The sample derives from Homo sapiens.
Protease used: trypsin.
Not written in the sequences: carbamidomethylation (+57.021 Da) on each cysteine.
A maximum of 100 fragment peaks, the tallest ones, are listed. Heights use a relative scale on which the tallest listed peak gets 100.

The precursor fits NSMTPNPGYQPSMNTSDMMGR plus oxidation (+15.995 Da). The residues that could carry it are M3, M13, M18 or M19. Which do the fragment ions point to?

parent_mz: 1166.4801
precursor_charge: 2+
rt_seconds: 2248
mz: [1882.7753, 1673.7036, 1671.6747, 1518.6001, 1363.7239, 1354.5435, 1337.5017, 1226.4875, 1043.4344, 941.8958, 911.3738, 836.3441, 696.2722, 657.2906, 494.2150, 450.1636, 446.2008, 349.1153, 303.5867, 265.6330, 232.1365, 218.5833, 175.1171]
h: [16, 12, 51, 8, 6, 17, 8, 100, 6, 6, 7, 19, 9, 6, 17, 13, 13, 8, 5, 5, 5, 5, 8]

The answer is M3, corresponding to NSM[+15.9949]TPNPGYQPSMNTSDMMGR. Placement on M3 fits y15 2+ at 836.3441, y11 at 1226.4875 and y15 at 1671.6747; placement on M13 does not. M3, not M18, is consistent with y15 2+ at 836.3441, y11 at 1226.4875 and y15 at 1671.6747. Evidence: y15 2+ at 836.3441, y11 at 1226.4875 and y15 at 1671.6747. Fits M3. Does not fit M19.

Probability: 99%
Peak assignments: y1 (175.12) | y2 (232.14) | y4 (494.22) | y6 (696.27) | y8 (911.37) | y11 (1226.49) | y12 (1354.54) | y15 (1671.67) | y15 2+ (836.34) | y17 (1882.78) | y17 2+ (941.90) | b3 (349.12) | b4 (450.16) | y12-NH3 (1337.50) | b14-NH3 (1518.60) | internal-PGYQ (446.20) | internal-PNPGYQ (657.29)